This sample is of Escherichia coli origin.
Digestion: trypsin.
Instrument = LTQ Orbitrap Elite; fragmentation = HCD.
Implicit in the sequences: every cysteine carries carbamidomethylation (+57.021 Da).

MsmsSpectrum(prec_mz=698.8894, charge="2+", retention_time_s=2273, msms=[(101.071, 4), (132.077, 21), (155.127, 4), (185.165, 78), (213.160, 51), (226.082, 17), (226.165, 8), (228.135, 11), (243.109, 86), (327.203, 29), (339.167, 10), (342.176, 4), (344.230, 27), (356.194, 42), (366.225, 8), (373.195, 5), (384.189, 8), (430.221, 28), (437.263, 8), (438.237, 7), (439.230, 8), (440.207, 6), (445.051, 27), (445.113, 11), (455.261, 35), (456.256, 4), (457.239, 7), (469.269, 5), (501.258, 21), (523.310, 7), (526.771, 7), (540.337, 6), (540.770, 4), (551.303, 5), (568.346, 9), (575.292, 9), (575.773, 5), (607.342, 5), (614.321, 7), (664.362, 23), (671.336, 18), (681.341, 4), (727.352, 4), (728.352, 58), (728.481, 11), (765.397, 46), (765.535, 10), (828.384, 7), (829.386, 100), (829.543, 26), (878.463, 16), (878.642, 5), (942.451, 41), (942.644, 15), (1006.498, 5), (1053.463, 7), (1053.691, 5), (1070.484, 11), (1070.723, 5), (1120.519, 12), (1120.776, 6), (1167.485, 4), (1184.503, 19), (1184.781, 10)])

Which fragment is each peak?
{"101.071": "imm Q", "155.127": "y(1)+", "185.165": "a(2)+", "213.160": "b(2)+", "226.165": "y(2)+", "228.135": "int(GGL)", "327.203": "b(3)+", "356.194": "int(INQ)", "366.225": "y(4)-CH4SO+", "430.221": "y(4)+", "437.263": "y(5)-CH4SO+", "438.237": "b(4)-NH3+", "455.261": "b(4)+", "457.239": "int(NQLT)", "501.258": "y(5)+", "568.346": "b(5)+"}

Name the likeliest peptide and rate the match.
1. VINQLTGGLAGM(ox)AK(+8) 0.99

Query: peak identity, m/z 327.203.
Peak at m/z 327.203, assigned b(3)+: the first 3 residues (VIN), charge 1+.

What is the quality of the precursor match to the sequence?
The error is +0.5 ppm, given a calculated m/z of 698.8890.

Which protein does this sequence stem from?
Dihydrolipoyl dehydrogenase (lpdA, P0A9P2), residues 93 to 106.